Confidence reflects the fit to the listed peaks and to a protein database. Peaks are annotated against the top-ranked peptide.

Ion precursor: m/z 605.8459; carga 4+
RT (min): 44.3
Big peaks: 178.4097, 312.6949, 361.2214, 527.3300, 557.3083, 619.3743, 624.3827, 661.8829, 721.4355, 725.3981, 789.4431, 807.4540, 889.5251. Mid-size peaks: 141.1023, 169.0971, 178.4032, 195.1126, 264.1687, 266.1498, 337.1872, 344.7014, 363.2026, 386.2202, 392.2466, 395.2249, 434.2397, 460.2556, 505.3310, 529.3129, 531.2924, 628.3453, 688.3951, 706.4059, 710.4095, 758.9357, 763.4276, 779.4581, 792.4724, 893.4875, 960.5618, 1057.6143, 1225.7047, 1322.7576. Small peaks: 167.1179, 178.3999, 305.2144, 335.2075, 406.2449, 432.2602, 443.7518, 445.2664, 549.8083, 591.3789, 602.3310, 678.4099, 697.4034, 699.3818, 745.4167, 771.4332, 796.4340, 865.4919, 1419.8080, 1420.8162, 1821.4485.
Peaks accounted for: 141.1023 int PA-CO | 167.1179 int PP-CO | 169.0971 int PA | 195.1126 int PP | 264.1687 y5 2+ | 266.1498 int PPA | 305.2144 tag ion | 312.6949 y6 2+ | 337.1872 int PAPA | 361.2214 y7 2+ | 363.2026 int PPPA | 392.2466 b1 | 434.2397 int PPAPA | 445.2664 y9 2+ | 460.2556 int PPPPA | 505.3310 b2 | 527.3300 y5 | 529.3129 y11 2+ | 531.2924 int PPPAPA | 557.3083 int PPPPPA | 591.3789 a3 | 619.3743 b3 | 624.3827 y6 | 661.8829 y14 2+ | 678.4099 a4 | 688.3951 b4-H2O | 706.4059 b4 | 710.4095 y15 2+ | 721.4355 y7 | 758.9357 y16 2+ | 779.4581 a5 | 789.4431 b5-H2O | 792.4724 y8 | 807.4540 b5 | 889.5251 y9 | 960.5618 y10 | 1057.6143 y11 | 1225.7047 y13 | 1322.7576 y14 | 1419.8080 y15 | 1420.8162 y15 isotope
Best candidate: (tmtpro)-SLNSTPPPPPAPAPAPPPALAR
Estimated confidence: 99%
Calculated monoisotopic mass: 2419.3548 Da
Precursor mass error: -0.1 ppm
Matched intensity: 72%
Cleavages seen: 16 of 21
Protein: Epidermal growth factor receptor kinase substrate 8-like protein 1 (EPS8L1, Q8TE68)

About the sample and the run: The sample material stems from Homo sapiens. Sample details: strain: HCT116; material: cell lysate; extract: soluble fraction after 48-58 °C heat gradient; multiplexed treatments: water control, O-acetyl-ADP-ribose, ADP-ribose, nicotinamide, NAD, AMP (1 mM each). For digestion, trypsin was used. Instrument: Orbitrap Fusion Lumos, HCD.